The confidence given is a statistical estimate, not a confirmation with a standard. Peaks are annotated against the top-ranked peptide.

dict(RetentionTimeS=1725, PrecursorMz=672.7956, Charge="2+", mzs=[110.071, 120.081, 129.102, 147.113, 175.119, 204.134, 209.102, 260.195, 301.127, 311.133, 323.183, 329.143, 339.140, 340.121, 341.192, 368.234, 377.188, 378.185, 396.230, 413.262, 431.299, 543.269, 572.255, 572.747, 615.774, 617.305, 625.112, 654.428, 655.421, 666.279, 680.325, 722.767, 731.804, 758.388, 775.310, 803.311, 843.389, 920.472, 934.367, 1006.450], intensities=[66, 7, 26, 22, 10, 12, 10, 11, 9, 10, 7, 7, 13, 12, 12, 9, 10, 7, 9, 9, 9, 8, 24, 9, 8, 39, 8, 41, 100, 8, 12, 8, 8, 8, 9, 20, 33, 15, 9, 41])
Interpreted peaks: y1 at 147.113, y2 at 204.134, y3 at 341.192, y5 at 543.269, y6 at 680.325, y7 at 843.389, y8 at 1006.450, y9++ at 572.255, y10++ at 615.774, b3 at 339.140, y1-H2O at 129.102, y3-H2O at 323.183, imm H at 110.071
Candidate sequences:
* NSHYYHMAHGK 99%
Modifications: none
Monoisotopic mass: 1343.5829 Da
Cleavages seen: 9 of 10
Protein: Dihydrolipoyl dehydrogenase, mitochondrial (DLD, P09622)
Residues: 94-104
Protein's organism: Homo sapiens

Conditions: The sample analysed here came from Homo sapiens. Fragment ions were generated by HCD.